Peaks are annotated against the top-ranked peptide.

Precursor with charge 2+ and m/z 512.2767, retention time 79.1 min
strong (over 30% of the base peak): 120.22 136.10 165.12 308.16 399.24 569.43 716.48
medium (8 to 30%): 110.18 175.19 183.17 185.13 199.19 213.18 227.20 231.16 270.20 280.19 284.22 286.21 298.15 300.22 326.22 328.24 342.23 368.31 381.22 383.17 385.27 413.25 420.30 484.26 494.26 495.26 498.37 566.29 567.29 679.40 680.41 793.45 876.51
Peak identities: {"175.19": "y1", "385.27": "y3", "498.37": "y4", "569.43": "y5", "716.48": "y6", "876.51": "y7", "308.16": "b2", "270.20": "y2-H2O", "368.31": "y3-NH3", "280.19": "a2"}
Ranking:
  FC(+57.02)FALPIR | 0.99
Formula: C49H74N12O10S
Theoretical neutral mass: 1022.5372 Da
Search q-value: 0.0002
Neutral mass: 1022.539 Da

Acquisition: The biological material was derived from Salmonella phage SPN3US. Sample conditions: material: cells; medium: M9CA medium with glucose. Proteolytic enzyme: trypsin. Measured on Orbitrap Fusion Lumos. Fragment masses are of low resolution, good to about 0.5 m/z.